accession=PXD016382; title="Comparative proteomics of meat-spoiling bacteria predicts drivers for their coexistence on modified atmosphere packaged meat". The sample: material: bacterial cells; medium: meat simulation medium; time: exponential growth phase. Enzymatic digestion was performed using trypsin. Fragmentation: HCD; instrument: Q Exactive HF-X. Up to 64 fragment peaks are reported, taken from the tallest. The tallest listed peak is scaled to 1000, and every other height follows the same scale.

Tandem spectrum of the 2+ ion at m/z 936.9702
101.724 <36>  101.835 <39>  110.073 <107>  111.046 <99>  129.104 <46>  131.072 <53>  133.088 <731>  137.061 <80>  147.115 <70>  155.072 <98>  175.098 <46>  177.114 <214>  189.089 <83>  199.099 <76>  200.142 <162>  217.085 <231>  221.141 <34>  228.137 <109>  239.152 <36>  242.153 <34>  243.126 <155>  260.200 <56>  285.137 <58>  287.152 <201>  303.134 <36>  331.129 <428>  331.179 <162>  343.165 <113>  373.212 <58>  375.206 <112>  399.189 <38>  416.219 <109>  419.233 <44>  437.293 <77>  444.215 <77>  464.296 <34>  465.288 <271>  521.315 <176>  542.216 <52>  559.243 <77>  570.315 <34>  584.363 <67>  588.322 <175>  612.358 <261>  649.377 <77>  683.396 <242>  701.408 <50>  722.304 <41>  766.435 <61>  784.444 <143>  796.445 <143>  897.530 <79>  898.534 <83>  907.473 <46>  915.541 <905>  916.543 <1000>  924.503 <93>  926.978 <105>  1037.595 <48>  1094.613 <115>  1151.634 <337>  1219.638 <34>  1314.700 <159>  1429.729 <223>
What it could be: {"SENIDYGGLQFQGGFLK": "99%"}
PTMs: none; Elemental formula: C85H125N21O27; Matched intensity: 33%; Protein: dextransucrase (KIJ07_01180, A0ABS7V231); Taxon: Leuconostoc gelidum; Precursor neutral mass: 1871.926 Da; Stretches of unproven order: S1-E2, G14-F15
Peak labels: 331.129 b3, 1151.634 y11, 217.085 b2, 1429.729 y13, 521.315 y5, 1314.700 y12, 796.445 y7, 1094.613 y10, 343.165 int NID, 375.206 int GGFL, 416.219 a4, 228.137 int GGL, 924.503 y8, 189.089 a2, 649.377 y6, 444.215 b4, 559.243 b5, 147.115 y1, 260.200 y2, 542.216 b5-NH3, 1037.595 y9, 129.104 y1-H2O, 907.473 y8-NH3, 722.304 b6, 303.134 a3, 464.296 y4